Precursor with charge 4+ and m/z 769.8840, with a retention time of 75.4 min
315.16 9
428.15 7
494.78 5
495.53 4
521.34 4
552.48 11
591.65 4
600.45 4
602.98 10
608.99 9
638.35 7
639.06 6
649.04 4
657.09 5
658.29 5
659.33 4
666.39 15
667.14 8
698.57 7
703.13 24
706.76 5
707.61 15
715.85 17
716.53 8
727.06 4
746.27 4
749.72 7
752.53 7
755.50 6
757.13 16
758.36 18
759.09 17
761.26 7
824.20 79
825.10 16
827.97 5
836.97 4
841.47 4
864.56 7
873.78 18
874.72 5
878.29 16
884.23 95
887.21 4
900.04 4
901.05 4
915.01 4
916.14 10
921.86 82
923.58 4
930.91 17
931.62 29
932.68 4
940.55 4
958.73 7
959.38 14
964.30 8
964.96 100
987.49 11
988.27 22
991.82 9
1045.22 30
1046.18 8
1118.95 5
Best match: NAEIGNKNFDLDVLEEAYTTEHWLVR [confident]
Modifications: none | Calculated mass: 3075.4938 Da | Backbone bonds with an ion: 12 of 25 | Observed mass: 3075.507 Da | Order taken from the database: N1-A2, G5-N8, L14-E15, E16-A17, Y18-T19, T20-R26
Assigned peaks: {"y(7)": 940.55, "y(9)++": 602.98, "y(11)++": 703.13, "y(13)++": 824.20, "y(14)++": 873.78, "y(15)++": 930.91, "y(16)++": 987.49, "y(17)++": 1045.22, "y(22)+++": 884.23, "y(23)+++": 921.86, "y(24)+++": 964.96, "b(3)": 315.16, "b(4)": 428.15, "b(8)": 841.47, "b(9)++": 494.78, "b(10)++": 552.48, "b(11)++": 608.99, "b(12)++": 666.39, "b(13)++": 715.85, "b(15)++": 836.97}

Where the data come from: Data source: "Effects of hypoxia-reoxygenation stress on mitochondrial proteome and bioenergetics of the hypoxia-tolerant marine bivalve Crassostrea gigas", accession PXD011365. Origin (species): Magallana gigas. Peptides were produced with trypsin as the protease. Fragmentation used: CID. Fragment masses are of low resolution, good to about 0.5 m/z.